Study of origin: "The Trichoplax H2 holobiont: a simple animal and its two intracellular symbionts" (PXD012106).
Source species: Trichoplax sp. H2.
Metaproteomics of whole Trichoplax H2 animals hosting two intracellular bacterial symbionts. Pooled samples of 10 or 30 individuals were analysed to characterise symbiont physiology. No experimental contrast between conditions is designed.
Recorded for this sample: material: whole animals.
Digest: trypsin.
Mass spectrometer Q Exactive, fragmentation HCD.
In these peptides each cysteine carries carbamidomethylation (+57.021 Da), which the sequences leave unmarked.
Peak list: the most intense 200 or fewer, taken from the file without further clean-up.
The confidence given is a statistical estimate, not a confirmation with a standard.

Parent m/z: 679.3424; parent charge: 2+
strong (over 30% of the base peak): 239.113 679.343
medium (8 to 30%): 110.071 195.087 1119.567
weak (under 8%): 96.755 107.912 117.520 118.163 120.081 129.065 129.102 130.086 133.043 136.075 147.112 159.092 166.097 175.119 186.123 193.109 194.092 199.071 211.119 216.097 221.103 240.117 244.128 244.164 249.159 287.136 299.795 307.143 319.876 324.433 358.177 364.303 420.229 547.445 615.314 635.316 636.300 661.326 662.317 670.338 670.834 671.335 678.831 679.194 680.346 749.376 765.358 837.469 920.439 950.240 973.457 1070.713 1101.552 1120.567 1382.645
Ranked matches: {"HTPATTLTDLCK": "99%"}
Elemental formula: C57H96N16O20S
Theoretical neutral mass: 1356.6708 Da
Precursor error: -0.4 ppm
Matched intensity: 75%
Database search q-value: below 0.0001
Measured neutral mass: 1356.670 Da
Order not shown by the fragments: H1-T2, P3-L7, T8-D9
Labelled peaks: 147.112 is y_1, 307.143 is y_2, 420.229 is y_3, 636.300 is y_5, 1119.567 is y_10, 239.113 is b_2, 129.102 is y_1-H2O, 130.086 is y_1-NH3, 1101.552 is y_10-H2O, 221.103 is b_2-H2O, 920.439 is b_9-H2O, 211.119 is a_2, 670.338 is precursor-H2O++, 679.343 is precursor++, 110.071 is immonium H, 133.043 is immonium C(cam), 240.117 is b_2 13C, 670.834 is precursor-H2O++ 13C, 671.335 is precursor-H2O++ 13C2, 1120.567 is y_10 13C